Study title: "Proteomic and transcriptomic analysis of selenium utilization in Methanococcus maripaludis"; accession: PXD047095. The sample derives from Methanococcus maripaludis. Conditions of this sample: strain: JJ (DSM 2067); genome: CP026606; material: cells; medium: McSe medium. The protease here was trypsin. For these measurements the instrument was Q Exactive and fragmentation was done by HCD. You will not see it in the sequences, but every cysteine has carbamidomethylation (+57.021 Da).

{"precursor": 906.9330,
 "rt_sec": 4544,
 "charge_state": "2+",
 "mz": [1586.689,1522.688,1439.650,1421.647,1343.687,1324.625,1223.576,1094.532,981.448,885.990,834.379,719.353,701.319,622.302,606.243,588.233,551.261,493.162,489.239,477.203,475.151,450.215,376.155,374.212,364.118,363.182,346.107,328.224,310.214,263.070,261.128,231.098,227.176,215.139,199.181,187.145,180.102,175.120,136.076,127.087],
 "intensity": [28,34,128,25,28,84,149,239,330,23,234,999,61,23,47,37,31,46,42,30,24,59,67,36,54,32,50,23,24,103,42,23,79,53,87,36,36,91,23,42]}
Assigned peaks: y7+ = 719.353, y9+ = 981.448, y10+ = 1094.532, y8+ = 834.379, y11+ = 1223.576, y13+ = 1439.650, int(M[Oxidation]D) = 263.070, y1+ = 175.120, a2+ = 199.181, y12+ = 1324.625, b2+ = 227.176, int(LM[Oxidation]D) = 376.155, b6-H2O+ = 701.319, y4+ = 450.215, int(M[Oxidation]DT) = 364.118, int(M[Oxidation]DT-H2O) = 346.107, int(M[Oxidation]DTE) = 493.162, int(LM[Oxidation]) = 261.128, b4+ = 489.239, b3+ = 374.212, y14-CH4SO+ = 1522.688, y3+ = 363.182, y5+ = 551.261, int(LM[Oxidation]DT) = 477.203, y14+ = 1586.689, y13-H2O+ = 1421.647, b3-CH4SO+ = 310.214, y6+ = 622.302, int(TE) = 231.098
Suggested sequence: ILM[Oxidation]DTELFDPATSGMR - confident, 99%
Mass error: +4.5 ppm | Bonds covered: 13 of 15 | Neutral mass: 1811.851 Da | Specificity: one end was not made by the enzyme | Residues the ladder does not order: G14-M15